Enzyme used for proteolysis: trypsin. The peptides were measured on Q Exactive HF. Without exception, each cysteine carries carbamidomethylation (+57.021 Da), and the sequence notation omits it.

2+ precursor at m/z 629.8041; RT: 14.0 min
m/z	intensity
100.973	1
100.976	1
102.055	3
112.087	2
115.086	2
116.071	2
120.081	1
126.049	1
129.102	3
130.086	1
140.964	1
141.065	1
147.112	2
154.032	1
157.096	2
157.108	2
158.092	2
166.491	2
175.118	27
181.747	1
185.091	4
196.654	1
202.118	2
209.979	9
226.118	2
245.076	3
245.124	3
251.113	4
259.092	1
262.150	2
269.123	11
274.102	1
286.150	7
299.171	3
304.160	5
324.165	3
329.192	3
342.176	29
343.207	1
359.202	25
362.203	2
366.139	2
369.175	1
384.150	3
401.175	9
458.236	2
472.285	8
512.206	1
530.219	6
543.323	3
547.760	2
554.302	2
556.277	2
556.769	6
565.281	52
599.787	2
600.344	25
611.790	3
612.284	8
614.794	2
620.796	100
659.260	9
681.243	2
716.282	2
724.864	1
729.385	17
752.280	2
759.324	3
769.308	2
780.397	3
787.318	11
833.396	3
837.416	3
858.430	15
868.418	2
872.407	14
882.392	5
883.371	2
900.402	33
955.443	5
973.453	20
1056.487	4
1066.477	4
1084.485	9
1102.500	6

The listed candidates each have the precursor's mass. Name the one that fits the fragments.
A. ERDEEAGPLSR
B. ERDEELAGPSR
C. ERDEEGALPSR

The answer is ERDEEGALPSR, option C. Matched b and y fragment ions: 14 for A, 14 for B and 18 for C.

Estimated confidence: 0.99
Fragment ions:
| m/z | ion |
|---|---|
| 102.055 | a1 |
| 112.087 | imm(R-NH3) |
| 157.096 | internal PS-CO |
| 157.108 | y1-H2O |
| 158.092 | y1-NH3 |
| 175.118 | y1 |
| 185.091 | internal PS |
| 245.076 | internal DE |
| 245.124 | y2-NH3 |
| 259.092 | internal EE |
| 262.150 | y2 |
| 269.123 | b2-NH3 |
| 286.150 | b2 |
| 342.176 | y3-NH3 |
| 359.202 | y3 |
| 384.150 | b3-NH3 |
| 401.175 | b3 |
| 472.285 | y4 |
| 512.206 | b4-H2O |
| 530.219 | b4 |
| 543.323 | y5 |
| 556.277 | y10-H2O^2 |
| 556.769 | y10-NH3^2 |
| 565.281 | y10^2 |
| 600.344 | y6 |
| 620.796 | precursor-H2O^2 |
| 659.260 | b5 |
| 716.282 | b6 |
| 729.385 | y7 |
| 759.324 | a7 |
| 769.308 | b7-H2O |
| 787.318 | b7 |
| 858.430 | y8 |
| 872.407 | a8 |
| 882.392 | b8-H2O |
| 883.371 | b8-NH3 |
| 900.402 | b8 |
| 955.443 | y9-H2O |
| 973.453 | y9 |
| 1056.487 | a10 |
| 1066.477 | b10-H2O |
| 1084.485 | b10 |